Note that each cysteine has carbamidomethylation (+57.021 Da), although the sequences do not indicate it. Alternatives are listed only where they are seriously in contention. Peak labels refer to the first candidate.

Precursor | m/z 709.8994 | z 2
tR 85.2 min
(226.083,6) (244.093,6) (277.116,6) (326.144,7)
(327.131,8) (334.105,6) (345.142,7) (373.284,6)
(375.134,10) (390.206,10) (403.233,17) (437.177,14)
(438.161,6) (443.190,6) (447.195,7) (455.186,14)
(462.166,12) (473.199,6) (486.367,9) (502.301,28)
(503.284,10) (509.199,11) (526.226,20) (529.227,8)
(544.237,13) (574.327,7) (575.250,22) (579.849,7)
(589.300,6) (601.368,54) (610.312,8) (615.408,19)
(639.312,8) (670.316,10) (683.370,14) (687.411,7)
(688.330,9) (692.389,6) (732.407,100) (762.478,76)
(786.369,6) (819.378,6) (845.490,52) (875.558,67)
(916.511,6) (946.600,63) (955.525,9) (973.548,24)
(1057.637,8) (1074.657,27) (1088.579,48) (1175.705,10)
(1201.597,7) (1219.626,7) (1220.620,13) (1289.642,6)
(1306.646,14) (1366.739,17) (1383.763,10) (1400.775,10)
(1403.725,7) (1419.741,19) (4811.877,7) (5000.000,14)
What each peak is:
373.284  y3+ +ILK
486.367  y4+ +I
615.408  y5+ +E
762.478  y6+ +F
875.558  y7+ +I
946.600  y8+ +A
1074.657  y9+ +Q
1175.705  y10+ +T
244.093  b2+ +EN
345.142  b3+ +T
473.199  b4+ +Q
544.237  b5+ +A
1057.637  y9-NH3+
579.849  y10-NH3++
226.083  b2-H2O+
327.131  b3-H2O+
455.186  b4-H2O+
526.226  b5-H2O+
639.312  b6-H2O+
390.206  internal IFE
503.284  internal IFEI
Top candidate: ENTQAIFEIILK (confidence 99%)
Theoretical neutral mass: 1417.7817 Da
Measured neutral mass: 1417.784 Da
Stretches of unproven order: E1-N2, I10-K12

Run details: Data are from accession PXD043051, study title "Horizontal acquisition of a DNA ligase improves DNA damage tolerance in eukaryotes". The sample under study is from Adineta vaga. Sample conditions: material: whole animal soluble protein extract. The digesting enzyme was trypsin. Instrument: timsTOF Pro.